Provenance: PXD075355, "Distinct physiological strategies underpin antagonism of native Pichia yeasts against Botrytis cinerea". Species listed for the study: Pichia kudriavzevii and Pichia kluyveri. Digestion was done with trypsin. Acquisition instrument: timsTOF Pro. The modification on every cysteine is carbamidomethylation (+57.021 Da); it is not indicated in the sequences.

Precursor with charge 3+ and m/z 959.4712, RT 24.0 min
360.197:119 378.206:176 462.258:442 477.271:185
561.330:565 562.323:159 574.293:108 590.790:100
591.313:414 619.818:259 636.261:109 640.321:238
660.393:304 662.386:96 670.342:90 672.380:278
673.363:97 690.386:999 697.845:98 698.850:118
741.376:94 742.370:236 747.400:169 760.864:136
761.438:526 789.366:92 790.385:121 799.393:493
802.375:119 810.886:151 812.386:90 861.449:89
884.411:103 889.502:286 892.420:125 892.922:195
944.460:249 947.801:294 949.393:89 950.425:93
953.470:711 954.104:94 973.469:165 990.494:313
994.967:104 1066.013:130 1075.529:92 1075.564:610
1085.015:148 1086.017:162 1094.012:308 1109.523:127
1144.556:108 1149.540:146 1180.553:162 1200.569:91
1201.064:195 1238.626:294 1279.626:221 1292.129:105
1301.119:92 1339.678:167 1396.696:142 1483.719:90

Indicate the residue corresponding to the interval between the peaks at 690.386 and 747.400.
A difference of 57.014 is observed; it matches glycine (G), residue mass 57.021.

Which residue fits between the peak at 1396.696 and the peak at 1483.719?
Peak-to-peak difference 87.023; matches serine (S), residue mass 87.032.

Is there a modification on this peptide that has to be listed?
Yes, the peptide is modified: oxidation to kynurenine on W10.

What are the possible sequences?
IYTVNVGNEW[+3.9949]VNSGTYDAQTVVDTVK
Estimated confidence: probable

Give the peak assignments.
462.258 y4 | 561.330 y5 | 660.393 y6 | 761.438 y7 | 889.502 y8 | 1075.564 y10 | 1238.626 y11 | 619.818 y11++ | 1339.678 y12 | 670.342 y12++ | 1396.696 y13 | 698.850 y13++ | 1483.719 y14 | 742.370 y14++ | 799.393 y15++ | 1094.012 y20++ | 1200.569 y22++ | 378.206 b3 | 477.271 b4 | 591.313 b5 | 690.386 b6 | 747.400 b7 | 861.449 b8 | 990.494 b9 | 1180.553 b10 | 1279.626 b11 | 790.385 y15-H2O++ | 1085.015 y20-H2O++ | 1292.129 y24-NH3++ | 360.197 b3-H2O | 574.293 b5-NH3 | 672.380 b6-H2O | 673.363 b6-NH3 | 973.469 b9-NH3 | 662.386 a6 | 953.470 precursor-H2O+++ | 1201.064 y22++ M+1

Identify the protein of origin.
Cell surface mannoprotein MP65 (BOH78_4862, A0A1V2LFU3, Pichia kudriavzevii), residues 218 to 243 (not unique: other genes encoding it, 3).